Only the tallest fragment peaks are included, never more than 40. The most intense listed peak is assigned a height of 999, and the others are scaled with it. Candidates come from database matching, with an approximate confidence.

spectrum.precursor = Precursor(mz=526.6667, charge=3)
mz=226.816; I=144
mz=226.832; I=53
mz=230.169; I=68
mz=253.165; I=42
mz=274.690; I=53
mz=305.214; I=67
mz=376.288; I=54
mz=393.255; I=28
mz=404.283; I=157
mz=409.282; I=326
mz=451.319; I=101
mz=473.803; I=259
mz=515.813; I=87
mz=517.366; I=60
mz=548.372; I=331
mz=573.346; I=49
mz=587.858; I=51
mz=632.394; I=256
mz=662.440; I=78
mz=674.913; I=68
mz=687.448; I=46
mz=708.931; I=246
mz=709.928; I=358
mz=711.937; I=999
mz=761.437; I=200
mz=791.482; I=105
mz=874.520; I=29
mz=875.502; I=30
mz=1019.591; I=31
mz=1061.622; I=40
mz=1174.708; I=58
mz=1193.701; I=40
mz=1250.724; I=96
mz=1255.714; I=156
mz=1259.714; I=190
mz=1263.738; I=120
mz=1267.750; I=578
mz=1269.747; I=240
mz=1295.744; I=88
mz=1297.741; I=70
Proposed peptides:
1. (tmtpro)-VIDELRPK(tmtpro), confident, 99%
Modifications: a TMTpro tag on the N-terminus and a TMTpro tag on K8 | Calculated monoisotopic mass: 1576.9798 Da | Bonds covered: 7 of 7 | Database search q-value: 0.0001 | Observed mass: 1576.978 Da | Residues the ladder does not order: none
Explained peaks:
- y2++, 274.690
- cleaved tag, 305.214
- a1, 376.288
- b1, 404.283
- y4++, 409.282
- y1, 451.319
- y5++, 473.803
- b6++, 515.813
- b2, 517.366
- y2, 548.372
- y7++, 587.858
- b3, 632.394
- y3-NH3, 687.448
- b4, 761.437
- b5, 874.520
- y6, 1061.622
- y7, 1174.708

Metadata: Proteins were subjected to digestion with trypsin. MS instrument: Orbitrap Fusion Lumos.